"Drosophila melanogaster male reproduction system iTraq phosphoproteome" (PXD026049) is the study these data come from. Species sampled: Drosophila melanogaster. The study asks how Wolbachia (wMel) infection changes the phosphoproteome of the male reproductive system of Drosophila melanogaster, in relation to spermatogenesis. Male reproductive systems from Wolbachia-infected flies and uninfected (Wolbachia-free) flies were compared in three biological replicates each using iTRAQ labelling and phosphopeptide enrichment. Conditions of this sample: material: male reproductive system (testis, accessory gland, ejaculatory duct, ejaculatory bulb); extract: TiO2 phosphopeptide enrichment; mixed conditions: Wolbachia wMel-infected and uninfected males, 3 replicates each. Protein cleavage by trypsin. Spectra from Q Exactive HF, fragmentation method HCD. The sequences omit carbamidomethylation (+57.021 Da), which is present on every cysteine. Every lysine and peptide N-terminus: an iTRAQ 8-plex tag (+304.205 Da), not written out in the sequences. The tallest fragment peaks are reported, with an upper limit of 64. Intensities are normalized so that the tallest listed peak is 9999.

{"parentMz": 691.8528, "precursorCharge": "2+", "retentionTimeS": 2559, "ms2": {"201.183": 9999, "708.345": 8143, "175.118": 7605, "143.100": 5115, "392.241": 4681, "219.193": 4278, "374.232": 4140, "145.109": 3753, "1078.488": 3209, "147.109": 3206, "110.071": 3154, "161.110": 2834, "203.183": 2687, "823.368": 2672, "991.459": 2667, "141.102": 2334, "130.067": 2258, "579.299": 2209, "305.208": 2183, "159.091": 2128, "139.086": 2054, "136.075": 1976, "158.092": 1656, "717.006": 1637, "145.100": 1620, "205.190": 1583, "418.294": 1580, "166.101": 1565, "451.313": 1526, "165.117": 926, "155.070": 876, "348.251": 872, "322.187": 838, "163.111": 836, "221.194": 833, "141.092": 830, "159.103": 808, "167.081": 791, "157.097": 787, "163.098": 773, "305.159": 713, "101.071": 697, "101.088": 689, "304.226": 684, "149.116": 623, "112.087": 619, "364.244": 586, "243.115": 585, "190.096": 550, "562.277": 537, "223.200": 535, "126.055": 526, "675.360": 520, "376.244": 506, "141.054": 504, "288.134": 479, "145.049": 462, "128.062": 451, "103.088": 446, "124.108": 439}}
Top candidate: SPAN(+0.98)EWAFR
Confidence: 99%
Alternatives: none in contention
PTMs: deamidation on N4
Precursor mass error: -1.6 ppm
Bonds covered: 6 of 8
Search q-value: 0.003
From protein: Odorant-binding protein 44a, isoform A (Obp44a, Q7K084)
Protein positions: 115-123
Precursor neutral mass: 1381.691 Da
Residues the ladder does not order: P2-A3, W6-A7
Peaks accounted for: y5 at 708.345 | y1 at 175.118 | b1 at 392.241 | y6 at 823.368 | y8 at 991.459 | y4 at 579.299 | imm W at 159.091 | y1-NH3 at 158.092 | y2 at 322.187 | y2-NH3 at 305.159 | imm R-NH3 at 112.087 | a1 at 364.244 | y4-NH3 at 562.277 | b4 at 675.360